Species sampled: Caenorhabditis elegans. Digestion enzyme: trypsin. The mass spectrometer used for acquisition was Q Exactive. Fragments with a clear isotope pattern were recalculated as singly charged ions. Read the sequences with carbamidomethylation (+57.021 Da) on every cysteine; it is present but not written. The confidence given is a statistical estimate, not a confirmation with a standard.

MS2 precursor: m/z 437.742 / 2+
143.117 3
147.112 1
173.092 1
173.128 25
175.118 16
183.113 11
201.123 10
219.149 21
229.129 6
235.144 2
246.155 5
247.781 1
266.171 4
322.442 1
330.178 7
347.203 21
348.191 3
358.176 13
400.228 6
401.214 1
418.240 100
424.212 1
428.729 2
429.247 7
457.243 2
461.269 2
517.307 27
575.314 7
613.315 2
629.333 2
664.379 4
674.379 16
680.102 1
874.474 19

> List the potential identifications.
[-17.0265]-QVFVATAR
Reliability: 99%

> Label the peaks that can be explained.
y_4: 418.240
y_5: 517.307
y_3: 347.203
prec: 874.474
y_1: 175.118
b_3: 358.176
a_2: 183.113
a_3: 330.178
a_4: 429.247
y_4-18: 400.228
y_2-17: 229.129
y_2: 246.155
y_6: 664.379
b_4: 457.243
b_6: 629.333
y_4-17: 401.214
int. AT: 173.092

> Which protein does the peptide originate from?
Leucine--tRNA ligase (lars-1, Q09996), residues 320 to 327.